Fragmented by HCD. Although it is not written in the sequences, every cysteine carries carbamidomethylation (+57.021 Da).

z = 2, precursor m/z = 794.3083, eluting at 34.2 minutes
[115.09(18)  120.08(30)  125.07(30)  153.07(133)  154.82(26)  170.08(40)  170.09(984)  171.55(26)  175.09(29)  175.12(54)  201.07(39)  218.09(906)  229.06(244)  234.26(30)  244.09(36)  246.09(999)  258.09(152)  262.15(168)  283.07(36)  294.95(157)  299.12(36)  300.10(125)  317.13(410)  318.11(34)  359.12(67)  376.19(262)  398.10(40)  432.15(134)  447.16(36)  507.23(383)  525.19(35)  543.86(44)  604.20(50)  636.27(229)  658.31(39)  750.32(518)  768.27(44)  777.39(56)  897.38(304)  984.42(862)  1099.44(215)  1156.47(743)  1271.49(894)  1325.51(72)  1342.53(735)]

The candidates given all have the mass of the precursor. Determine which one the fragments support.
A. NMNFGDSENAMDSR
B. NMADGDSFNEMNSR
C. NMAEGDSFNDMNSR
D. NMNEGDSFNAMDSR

It is B, NMADGDSFNEMNSR. How many b and y ions match? 4 for A, 16 for B, 8 for C and 5 for D.

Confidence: confident
Annotation: b2 (246.09); a2 (218.09); y11 (1271.49); y8 (984.42); y10 (1156.47); y12 (1342.53); y6 (750.32); b3 (317.13); y4 (507.23); y7 (897.38); y3 (376.19); b2-17 (229.06); y5 (636.27); y9 (1099.44); y2 (262.15); b4 (432.15); b3-17 (300.10); y12-17 (1325.51); int(ADGD) (359.12); y1 (175.12); b6 (604.20); int(NE) (244.09); b3-18 (299.12); int(MAD) (318.11); immonium F (120.08)